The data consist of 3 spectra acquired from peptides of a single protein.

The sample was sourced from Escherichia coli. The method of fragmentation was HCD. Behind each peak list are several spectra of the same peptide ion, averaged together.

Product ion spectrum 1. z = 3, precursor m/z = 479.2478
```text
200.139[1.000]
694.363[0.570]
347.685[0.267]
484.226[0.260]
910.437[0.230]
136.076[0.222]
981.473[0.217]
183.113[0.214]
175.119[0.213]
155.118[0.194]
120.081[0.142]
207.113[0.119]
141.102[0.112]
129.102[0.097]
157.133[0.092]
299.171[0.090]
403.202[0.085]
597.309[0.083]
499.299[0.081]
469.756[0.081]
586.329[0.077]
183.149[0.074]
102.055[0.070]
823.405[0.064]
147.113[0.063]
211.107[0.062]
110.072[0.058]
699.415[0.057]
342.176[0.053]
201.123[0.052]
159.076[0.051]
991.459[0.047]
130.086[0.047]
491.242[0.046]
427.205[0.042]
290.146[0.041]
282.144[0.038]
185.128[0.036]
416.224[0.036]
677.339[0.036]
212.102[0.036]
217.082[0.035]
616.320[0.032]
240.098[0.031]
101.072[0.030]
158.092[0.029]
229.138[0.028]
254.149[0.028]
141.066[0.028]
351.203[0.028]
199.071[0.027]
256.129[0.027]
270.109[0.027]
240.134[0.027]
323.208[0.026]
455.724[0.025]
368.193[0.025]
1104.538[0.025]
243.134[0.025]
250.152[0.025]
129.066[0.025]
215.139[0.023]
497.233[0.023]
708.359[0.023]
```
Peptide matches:
- NINLASEPIGHDR	99%
Identified fragments: 102.055 [E immonium], 110.072 [H immonium], 141.066 [int(AS-H2O)], 157.133 [int(LA-CO)], 158.092 [y1-NH3], 159.076 [int(AS)], 175.119 [y1], 185.128 [int(LA)], 199.071 [int(SE-H2O)], 200.139 [a2], 211.107 [b2-NH3], 217.082 [int(SE)], 290.146 [y2], 299.171 [int(NLA)], 342.176 [b3], 347.685 [y6++], 403.202 [y7-H2O++], 427.205 [y3], 455.724 [y8++], 484.226 [y4], 491.242 [y9++], 597.309 [y5], 677.339 [y6-NH3], 694.363 [y6], 823.405 [y7], 910.437 [y8], 981.473 [y9]

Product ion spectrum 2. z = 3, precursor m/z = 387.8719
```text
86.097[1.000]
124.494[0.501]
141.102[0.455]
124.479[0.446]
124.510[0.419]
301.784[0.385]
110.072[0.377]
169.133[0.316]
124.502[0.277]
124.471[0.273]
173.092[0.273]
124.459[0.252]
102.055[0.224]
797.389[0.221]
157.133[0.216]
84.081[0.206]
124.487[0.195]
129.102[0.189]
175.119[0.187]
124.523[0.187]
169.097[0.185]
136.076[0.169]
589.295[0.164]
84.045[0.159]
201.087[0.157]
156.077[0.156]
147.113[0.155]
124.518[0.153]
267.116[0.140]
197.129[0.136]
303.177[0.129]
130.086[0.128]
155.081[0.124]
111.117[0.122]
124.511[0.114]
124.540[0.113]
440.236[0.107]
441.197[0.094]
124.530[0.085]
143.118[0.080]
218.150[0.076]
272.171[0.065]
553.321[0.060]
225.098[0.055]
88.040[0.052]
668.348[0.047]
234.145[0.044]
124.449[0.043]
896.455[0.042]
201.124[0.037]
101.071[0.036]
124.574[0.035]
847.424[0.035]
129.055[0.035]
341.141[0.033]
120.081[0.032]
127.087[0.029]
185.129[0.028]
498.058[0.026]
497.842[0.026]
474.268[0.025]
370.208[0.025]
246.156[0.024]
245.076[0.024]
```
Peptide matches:
- PAPVEDIHGAR	99%
Identified fragments: 84.045 [E-H2O immonium], 86.097 [L/I immonium], 88.040 [D immonium], 102.055 [E immonium], 110.072 [H immonium], 141.102 [a2], 169.097 [b2], 175.119 [y1], 246.156 [y2], 303.177 [y3], 440.236 [y4], 441.197 [int(PVED)], 553.321 [y5], 668.348 [y6], 797.389 [y7], 896.455 [y8]

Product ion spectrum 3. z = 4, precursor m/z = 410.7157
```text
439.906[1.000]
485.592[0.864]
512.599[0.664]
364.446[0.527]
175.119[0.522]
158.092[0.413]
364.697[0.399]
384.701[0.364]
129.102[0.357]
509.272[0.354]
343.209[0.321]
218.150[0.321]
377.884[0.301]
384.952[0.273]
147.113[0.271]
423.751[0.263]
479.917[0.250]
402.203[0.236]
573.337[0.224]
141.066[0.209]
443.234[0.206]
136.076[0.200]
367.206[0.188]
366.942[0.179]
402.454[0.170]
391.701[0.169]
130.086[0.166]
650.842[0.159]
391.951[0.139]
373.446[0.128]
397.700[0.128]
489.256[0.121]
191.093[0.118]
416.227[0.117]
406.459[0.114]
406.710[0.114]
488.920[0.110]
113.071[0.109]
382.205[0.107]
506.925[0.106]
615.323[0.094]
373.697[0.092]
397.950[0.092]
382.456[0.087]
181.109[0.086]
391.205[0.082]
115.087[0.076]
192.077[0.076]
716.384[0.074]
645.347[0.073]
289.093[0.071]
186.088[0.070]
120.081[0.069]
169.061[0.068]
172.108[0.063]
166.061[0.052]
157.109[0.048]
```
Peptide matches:
- NAHADREIAYRPAR	99%
Identified fragments: 136.076 [Y immonium], 157.109 [y1-H2O], 158.092 [a2], 169.061 [b2-NH3], 172.108 [y3++], 175.119 [y1], 186.088 [b2], 343.209 [y3], 364.446 [y12++++], 364.697 [y12++++ iso1], 367.206 [y6++], 377.884 [y9+++], 382.205 [y13++++], 382.456 [y13++++ iso1], 391.205 [int(AYR)], 406.459 [prec-NH3++++], 406.710 [prec-NH3++++ iso1], 416.227 [y10+++], 423.751 [y7++], 439.906 [y11+++], 485.592 [y12+++], 509.272 [y13+++], 615.323 [y10-NH3++], 645.347 [y5-NH3], 650.842 [y11-NH3++], 716.384 [y6-NH3]

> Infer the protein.
Aconitate hydratase A (acnA, P25516).

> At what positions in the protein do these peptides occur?
NAHADREIAYRPAR (72-85), NINLASEPIGHDR (565-577), PAPVEDIHGAR (653-663).

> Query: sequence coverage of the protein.
38 out of 891 residues (4%).